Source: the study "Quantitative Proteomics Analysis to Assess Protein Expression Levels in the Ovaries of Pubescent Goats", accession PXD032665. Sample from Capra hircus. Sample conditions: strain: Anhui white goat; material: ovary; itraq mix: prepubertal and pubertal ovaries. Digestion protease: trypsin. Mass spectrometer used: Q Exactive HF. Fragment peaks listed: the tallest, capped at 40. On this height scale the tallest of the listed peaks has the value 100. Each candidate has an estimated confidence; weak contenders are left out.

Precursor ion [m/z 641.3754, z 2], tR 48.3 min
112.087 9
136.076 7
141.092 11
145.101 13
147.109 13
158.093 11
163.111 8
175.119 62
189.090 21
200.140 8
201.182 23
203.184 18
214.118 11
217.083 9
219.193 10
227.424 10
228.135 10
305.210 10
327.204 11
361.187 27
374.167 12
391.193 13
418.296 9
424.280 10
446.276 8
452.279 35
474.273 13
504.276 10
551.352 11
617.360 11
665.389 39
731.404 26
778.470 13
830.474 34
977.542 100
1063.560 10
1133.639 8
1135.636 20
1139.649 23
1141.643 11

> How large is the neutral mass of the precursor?
Applying (m/z − 1.00728) × 2 yields 1280.736 Da.

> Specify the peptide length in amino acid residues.
Number of residues: 8.

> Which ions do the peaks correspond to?
175.119 = y1, 391.193 = y3, 504.276 = y4, 617.360 = y5, 731.404 = y6, 830.474 = y7, 452.279 = b1, 551.352 = b2, 665.389 = b3, 778.470 = b4, 158.093 = y1-NH3, 374.167 = y3-NH3, 424.280 = a1, 200.140 = int NL-CO, 214.118 = int VN, 217.083 = int SE, 228.135 = int NL, 327.204 = int VNL, 112.087 = immonium R-NH3, 305.210 = tag ion

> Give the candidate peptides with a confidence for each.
{"(+304.21)-FVNLISER": "99%"}

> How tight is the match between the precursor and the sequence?
The theoretical m/z is 641.3770, which gives an error of -2.6 ppm.

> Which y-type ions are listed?
y1, y3, y4, y5, y6 and y7.

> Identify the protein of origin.
LAS1 like ribosome biosis factor (LAS1L, A0A452EZV0), residues 154 to 161.

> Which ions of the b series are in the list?
b1, b2, b3 and b4.